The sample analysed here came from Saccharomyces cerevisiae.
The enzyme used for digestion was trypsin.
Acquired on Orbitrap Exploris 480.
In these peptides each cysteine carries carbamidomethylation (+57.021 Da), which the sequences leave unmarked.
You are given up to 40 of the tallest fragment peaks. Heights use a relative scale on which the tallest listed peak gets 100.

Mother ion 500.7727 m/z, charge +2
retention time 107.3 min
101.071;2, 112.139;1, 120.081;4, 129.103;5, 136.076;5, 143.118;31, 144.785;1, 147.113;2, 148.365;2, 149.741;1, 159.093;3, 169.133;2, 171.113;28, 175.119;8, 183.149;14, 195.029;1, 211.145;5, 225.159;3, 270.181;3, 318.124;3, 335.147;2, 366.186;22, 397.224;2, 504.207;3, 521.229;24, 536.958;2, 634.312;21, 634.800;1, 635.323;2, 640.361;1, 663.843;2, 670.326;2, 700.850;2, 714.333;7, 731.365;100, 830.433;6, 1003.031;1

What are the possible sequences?
GIVPLWCR - 0.99

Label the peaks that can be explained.
143.118,a2
159.093,imm(W)
171.113,b2
175.119,y1
183.149,int. PL-CO
211.145,int. PL
270.181,b3
318.124,y2-NH3
335.147,y2
366.186,y5 2+
397.224,int. PLW
504.207,y3-NH3
521.229,y3
634.312,y4
714.333,y5-NH3
731.365,y5
830.433,y6

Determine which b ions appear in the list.
b2 and b3.

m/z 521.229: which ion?
The m/z 521.229 peak is y3, meaning the last 3 residues (WCR), charge 1+.

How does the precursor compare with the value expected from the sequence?
theoretical_mz=500.7735; error=-1.6 ppm.

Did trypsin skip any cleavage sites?
Zero.